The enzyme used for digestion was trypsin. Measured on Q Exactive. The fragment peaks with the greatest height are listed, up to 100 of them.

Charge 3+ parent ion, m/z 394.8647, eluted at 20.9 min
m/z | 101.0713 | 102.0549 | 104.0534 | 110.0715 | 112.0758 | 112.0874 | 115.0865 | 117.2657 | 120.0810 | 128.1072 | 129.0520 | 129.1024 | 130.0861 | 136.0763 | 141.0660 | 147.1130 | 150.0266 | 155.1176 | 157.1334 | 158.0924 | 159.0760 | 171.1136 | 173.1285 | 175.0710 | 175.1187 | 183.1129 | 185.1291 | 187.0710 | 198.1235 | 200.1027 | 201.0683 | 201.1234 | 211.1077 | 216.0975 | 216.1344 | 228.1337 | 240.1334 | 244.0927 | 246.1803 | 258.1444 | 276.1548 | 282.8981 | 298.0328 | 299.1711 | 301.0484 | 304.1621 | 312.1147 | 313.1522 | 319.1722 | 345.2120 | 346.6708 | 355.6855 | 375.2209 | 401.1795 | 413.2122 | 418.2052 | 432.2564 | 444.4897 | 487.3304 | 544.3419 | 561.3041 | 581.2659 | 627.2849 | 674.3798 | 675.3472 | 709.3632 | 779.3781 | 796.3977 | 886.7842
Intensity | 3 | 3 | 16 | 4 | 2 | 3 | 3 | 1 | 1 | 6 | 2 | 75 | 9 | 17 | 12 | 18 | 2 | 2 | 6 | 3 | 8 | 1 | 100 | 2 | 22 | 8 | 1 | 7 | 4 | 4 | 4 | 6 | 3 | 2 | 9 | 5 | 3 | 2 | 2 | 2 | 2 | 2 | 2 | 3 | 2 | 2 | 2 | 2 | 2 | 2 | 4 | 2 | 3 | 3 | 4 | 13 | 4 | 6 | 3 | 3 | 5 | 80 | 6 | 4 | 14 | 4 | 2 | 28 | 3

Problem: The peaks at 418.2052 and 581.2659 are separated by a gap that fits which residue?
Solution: The two peaks differ by 163.0607; this matches tyrosine (Y), residue mass 163.0633.

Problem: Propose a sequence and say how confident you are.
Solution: SLADSKYNER
Confidence in the match: secure, 99%

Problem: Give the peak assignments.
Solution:
ion	m/z
y1	175.1187
y2	304.1621
y3	418.2052
y4	581.2659
y5	709.3632
y6	796.3977
b2	201.1234
y1-NH3	158.0924
y3-NH3	401.1795
y5-NH3++	346.6708
b2-H2O	183.1129
a2	173.1285
internal LA-CO	157.1334
internal AD-CO	159.0760
internal LA	185.1291
internal AD	187.0710
internal SK-H2O	198.1235
internal NE-CO	216.0975
internal SK	216.1344
internal NE	244.0927
imm. E	102.0549
imm. R-NH3	112.0874
imm. Y	136.0763

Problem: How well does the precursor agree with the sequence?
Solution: The expected m/z is 394.8632, making the error +3.9 ppm.

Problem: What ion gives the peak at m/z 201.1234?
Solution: At m/z 201.1234: b2, corresponding to the first 2 residues (SL), charge 1+.

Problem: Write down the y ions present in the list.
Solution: y1, y2, y3, y4, y5 and y6.

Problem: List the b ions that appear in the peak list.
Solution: b2.